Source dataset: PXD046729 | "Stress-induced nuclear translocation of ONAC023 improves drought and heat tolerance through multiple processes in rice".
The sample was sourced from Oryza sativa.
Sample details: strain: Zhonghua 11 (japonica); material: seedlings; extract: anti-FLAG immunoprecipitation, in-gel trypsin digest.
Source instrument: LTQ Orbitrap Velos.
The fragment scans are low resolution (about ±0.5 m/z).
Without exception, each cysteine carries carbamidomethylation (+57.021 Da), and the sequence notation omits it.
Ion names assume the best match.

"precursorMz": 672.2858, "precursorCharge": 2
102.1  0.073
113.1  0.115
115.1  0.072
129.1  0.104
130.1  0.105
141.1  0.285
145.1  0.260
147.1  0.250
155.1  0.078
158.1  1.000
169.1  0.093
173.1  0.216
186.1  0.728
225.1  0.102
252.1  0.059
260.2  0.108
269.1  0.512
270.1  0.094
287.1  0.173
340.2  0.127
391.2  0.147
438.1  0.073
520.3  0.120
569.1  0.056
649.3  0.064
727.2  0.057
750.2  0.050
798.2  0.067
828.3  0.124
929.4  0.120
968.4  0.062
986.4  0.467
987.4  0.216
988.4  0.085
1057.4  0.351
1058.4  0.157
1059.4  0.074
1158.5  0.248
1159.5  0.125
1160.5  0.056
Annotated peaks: none
Leading candidate: no peptide assigned